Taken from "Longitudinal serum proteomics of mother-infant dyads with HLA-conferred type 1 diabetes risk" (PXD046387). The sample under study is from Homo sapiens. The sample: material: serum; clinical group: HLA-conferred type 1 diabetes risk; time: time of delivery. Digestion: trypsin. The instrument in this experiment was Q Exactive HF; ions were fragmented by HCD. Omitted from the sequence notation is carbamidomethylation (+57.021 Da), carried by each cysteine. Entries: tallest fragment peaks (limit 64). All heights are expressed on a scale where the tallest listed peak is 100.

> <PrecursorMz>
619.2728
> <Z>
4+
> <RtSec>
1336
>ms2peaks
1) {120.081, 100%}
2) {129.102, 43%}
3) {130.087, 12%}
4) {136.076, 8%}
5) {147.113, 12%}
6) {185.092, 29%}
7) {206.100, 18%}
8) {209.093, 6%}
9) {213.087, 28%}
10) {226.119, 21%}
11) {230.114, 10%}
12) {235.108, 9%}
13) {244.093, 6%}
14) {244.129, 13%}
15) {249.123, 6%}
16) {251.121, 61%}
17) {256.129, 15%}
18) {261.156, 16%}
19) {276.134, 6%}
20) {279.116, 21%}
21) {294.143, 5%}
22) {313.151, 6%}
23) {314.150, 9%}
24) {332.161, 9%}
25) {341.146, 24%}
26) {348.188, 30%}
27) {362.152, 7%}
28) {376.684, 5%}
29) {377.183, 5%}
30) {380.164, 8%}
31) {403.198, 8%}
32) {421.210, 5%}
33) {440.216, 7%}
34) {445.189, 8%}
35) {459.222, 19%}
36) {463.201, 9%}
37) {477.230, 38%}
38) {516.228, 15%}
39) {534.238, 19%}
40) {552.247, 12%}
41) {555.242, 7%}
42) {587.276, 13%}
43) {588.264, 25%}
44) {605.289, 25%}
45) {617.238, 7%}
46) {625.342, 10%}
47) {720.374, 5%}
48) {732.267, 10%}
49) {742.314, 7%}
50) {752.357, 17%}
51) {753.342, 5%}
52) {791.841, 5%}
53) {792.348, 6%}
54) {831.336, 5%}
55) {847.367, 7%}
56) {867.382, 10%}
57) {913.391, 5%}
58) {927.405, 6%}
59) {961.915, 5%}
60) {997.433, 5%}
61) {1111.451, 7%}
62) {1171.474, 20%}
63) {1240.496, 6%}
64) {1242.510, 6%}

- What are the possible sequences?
  MFTTAPDQVDKEDEDFQESNK - very high

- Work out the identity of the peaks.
  120.081,imm. F
129.102,y1-H2O
130.087,y1-NH3
147.113,y1
185.092,int. PD-CO
213.087,int. PD
230.114,y4-H2O^2+
244.093,int. DQ
244.129,y2-NH3
249.123,int. FT
251.121,a2
261.156,y2
276.134,int. FQ
279.116,b2
294.143,y5-H2O^2+
341.146,int. PDQ
348.188,y3
362.152,b3-H2O
376.684,y6^2+
380.164,b3
421.210,int. FTTA
440.216,int. PDQV
459.222,y4-H2O
463.201,b4-H2O
477.230,y4
534.238,b5-H2O
552.247,b5
555.242,int. PDQVD
587.276,y5-H2O
588.264,y5-NH3
605.289,y5
742.314,y12^2+
752.357,y6
791.841,y13^2+
792.348,y13^2+ M+1
847.367,y14-NH3^2+
867.382,y7
913.391,y15^2+
961.915,y16^2+
997.433,y17^2+
1111.451,y9
1240.496,y10

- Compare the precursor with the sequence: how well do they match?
  Taking 619.2721 as the calculated m/z, the error equals +1.2 ppm.

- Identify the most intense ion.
  m/z: 120.081 | Ion: imm. F | Description: the immonium ion of phenylalanine

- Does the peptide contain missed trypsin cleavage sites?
  Cleavage did not occur after K11; the total is 1.